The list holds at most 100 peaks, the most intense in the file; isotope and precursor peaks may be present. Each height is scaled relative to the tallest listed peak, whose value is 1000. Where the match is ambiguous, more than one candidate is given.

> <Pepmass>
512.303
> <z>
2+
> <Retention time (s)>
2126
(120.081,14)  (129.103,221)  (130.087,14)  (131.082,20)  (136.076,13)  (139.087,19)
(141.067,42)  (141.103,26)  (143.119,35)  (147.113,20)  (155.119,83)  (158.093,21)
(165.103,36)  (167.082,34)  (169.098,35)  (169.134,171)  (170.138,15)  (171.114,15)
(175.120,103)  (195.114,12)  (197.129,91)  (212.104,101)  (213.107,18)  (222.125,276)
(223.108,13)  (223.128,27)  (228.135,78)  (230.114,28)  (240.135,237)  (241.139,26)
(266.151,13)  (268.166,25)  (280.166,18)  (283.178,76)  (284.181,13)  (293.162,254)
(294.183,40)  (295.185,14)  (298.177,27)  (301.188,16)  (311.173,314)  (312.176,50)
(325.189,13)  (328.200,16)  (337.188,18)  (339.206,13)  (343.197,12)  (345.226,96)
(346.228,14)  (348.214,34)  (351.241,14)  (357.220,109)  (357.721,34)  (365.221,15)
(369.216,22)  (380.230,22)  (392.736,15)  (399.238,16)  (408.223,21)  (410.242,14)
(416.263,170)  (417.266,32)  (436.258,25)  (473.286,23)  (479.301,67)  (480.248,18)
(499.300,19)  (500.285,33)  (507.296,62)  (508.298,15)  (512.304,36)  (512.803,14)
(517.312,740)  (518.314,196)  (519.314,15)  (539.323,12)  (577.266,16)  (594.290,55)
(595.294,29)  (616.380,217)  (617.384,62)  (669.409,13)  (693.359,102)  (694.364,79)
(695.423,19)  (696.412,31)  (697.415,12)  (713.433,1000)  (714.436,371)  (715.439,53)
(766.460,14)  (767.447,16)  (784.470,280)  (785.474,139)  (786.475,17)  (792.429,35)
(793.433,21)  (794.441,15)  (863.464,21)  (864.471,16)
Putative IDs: {"(pyro)-QKAPVTAGLR": "99%"}
Mods: cyclisation to pyroglutamate on the N-terminus | Calculated mass: 1022.5873 Da | Matched intensity: 83% | Backbone bonds with an ion: 7 of 9 | From protein: Tyrosine-protein kinase ITK/TSK (ITK, Q08881) | Protein positions: 343-352 | Taxon: Homo sapiens | Measured neutral mass: 1022.591 Da | Order taken from the database: Q1-K2, G8-L9
What each peak is: 141.103 is internal AP-28; 143.119 is internal GL-28; 158.093 is y1-17; 169.098 is internal AP; 169.134 is internal PV-28; 170.138 is internal PV-28 M+1; 171.114 is internal GL; 175.120 is y1; 197.129 is internal PV; 212.104 is internal TAG-18; 213.107 is internal TAG-18 M+1; 222.125 is b2-18; 223.108 is b2-17; 223.128 is b2-18 M+1; 230.114 is internal TAG; 240.135 is b2; 241.139 is b2 M+1; 268.166 is internal APV; 280.166 is internal PVT-18; 283.178 is a3; 284.181 is a3 M+1; 293.162 is b3-18; 298.177 is internal PVT; 311.173 is b3; 312.176 is b3 M+1; 328.200 is y3-17; 343.197 is internal TAGL; 345.226 is y3; 346.228 is y3 M+1; 348.214 is y7-18(2+); 357.220 is y7(2+); 357.721 is y7(2+) M+1; 369.216 is internal APVT; 380.230 is a4; 392.736 is y8(2+); 399.238 is y4-17; 408.223 is b4; 416.263 is y4; 417.266 is y4 M+1; 479.301 is a5; 499.300 is y5-18; 500.285 is y5-17; 507.296 is b5; 508.298 is b5 M+1; 512.304 is p(2+); 512.803 is p(2+) M+1; 517.312 is y5; 518.314 is y5 M+1; 519.314 is y5 M+2; 539.323 is internal PVTAGL; 616.380 is y6; 617.384 is y6 M+1; 695.423 is y7-18; 696.412 is y7-17; 697.415 is y7-17 M+1; 713.433 is y7; 714.436 is y7 M+1; 715.439 is y7 M+2; 766.460 is y8-18; 767.447 is y8-17; 784.470 is y8; 785.474 is y8 M+1; 786.475 is y8 M+2

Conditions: Organism: Homo sapiens. Digested with trypsin. These are HCD spectra.